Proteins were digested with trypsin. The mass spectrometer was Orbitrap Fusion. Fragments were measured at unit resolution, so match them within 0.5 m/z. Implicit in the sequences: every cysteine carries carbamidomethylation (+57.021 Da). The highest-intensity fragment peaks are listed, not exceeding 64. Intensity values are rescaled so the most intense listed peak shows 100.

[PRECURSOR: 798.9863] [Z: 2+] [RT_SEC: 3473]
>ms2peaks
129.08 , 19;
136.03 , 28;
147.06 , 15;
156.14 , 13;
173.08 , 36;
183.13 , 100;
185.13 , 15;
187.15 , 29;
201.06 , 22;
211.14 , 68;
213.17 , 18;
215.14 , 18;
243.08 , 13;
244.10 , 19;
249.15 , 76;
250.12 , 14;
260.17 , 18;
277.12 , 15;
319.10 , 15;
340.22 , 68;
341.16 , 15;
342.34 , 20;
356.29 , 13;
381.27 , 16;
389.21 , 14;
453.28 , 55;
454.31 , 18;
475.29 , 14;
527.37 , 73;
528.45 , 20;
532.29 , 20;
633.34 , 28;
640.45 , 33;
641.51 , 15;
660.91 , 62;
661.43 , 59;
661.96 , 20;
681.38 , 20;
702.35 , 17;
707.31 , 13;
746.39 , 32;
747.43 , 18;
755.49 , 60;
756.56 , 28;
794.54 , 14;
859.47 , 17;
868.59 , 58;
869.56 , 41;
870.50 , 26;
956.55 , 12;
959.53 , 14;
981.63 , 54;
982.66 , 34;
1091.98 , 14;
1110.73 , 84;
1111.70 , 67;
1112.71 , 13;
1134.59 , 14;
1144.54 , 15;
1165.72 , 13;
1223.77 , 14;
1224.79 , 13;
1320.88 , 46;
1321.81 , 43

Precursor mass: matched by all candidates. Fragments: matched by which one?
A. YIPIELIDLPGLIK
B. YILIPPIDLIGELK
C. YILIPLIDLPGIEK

Selected: A, YIPIELIDLPGLIK. The matched b and y ions number 12 for A, 6 for B and 6 for C.

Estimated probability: 99%
Peak annotations: y1-H2O 129.08 | y1 147.06 | a2 249.15 | y2 260.17 | b2 277.12 | y3-NH3 or b3-H2O 356.29 | y5 527.37 | y5 isotope 528.45 | y6 640.45 | y6 isotope 641.51 | y12 2+ 660.91 | y7 755.49 | y7 isotope 756.56 | y8 868.59 | y8 isotope 869.56 | y9 981.63 | y9 isotope 982.66 | y10 1110.73 | y10 isotope 1111.70 | y11 1223.77 | y12 1320.88 | y12 isotope 1321.81